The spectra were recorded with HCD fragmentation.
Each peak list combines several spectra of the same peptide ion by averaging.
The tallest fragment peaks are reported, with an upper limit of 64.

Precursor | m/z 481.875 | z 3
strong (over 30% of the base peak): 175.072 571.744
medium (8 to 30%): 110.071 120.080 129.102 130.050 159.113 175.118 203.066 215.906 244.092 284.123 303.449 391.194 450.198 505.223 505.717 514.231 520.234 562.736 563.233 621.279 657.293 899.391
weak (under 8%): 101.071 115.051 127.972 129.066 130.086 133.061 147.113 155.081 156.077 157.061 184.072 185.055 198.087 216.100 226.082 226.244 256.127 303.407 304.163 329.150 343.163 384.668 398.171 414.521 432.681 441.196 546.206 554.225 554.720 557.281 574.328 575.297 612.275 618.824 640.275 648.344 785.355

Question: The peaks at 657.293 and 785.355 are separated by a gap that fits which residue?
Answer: The residue matching the gap of 128.062 is glutamine (Q), residue mass 128.059.

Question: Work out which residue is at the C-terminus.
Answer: R, arginine.

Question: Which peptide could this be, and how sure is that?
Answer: DSVN(deam)QNQHESER (confidence 99%)

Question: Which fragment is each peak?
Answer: immonium Q 101.071; immonium H 110.071; a2 175.072; y1 175.118; b2-H2O 185.055; b2 203.066; int N(deam)Q-CO 216.100; int N(deam)Q 244.092; b3-H2O 284.123; y2 304.163; y5++ 329.150; int VN(deam)Q 343.163; y6-NH3++ 384.668; y3 391.194; y10+++ 414.521; y7-H2O++ 441.196; y7++ 450.198; y8-H2O++ 505.223; y8-NH3++ 505.717; y8++ 514.231; y4 520.234; y9-H2O++ 562.736; y9-NH3++ 563.233; y9++ 571.744; y10-H2O++ 612.275; y10++ 621.279; y5-NH3 640.275; y5 657.293; y6 785.355; y7 899.391